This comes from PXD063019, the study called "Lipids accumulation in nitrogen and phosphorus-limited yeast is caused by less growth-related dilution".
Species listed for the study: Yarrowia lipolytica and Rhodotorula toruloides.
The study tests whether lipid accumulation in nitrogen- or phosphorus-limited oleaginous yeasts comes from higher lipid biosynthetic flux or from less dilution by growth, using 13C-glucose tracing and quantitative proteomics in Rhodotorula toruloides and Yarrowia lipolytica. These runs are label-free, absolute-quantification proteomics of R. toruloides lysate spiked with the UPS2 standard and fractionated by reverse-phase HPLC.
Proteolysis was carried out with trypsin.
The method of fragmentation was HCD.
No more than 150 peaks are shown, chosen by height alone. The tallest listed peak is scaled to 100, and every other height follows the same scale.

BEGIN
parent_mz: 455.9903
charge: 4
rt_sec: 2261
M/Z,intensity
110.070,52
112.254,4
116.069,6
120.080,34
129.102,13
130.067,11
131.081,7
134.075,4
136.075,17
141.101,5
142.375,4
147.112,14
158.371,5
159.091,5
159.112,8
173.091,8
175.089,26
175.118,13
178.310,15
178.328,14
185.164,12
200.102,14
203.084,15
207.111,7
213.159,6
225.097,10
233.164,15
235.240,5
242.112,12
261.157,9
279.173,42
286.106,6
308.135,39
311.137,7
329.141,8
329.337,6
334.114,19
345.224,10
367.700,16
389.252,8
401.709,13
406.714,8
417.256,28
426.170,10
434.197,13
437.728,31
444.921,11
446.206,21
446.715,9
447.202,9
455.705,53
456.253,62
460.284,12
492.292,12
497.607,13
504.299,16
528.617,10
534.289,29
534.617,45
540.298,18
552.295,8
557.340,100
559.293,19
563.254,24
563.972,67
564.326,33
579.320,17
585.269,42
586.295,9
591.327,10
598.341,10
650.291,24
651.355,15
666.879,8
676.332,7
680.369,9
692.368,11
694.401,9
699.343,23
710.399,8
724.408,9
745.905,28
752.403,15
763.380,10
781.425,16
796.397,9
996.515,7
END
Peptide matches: {"MAQASHSTLLSHPALTR": 0.99}
Formula: C77H129N25O24S | Theoretical neutral mass: 1819.9363 Da | Explained intensity: 32% | Backbone bonds with an ion: 13 of 16 | Measured neutral mass: 1819.932 Da | Termini: one end was not made by the enzyme
Annotation: 110.070 -> imm H, 175.089 -> a2, 175.118 -> y1, 203.084 -> b2, 279.173 -> y5++, 389.252 -> y3, 444.921 -> y12+++, 460.284 -> y4, 497.607 -> y14+++, 504.299 -> y9++, 540.298 -> y15+++, 557.340 -> y5, 563.972 -> y16+++, 598.341 -> y11++, 666.879 -> y12++, 694.401 -> y6, 710.399 -> y13++, 745.905 -> y14++, 781.425 -> y7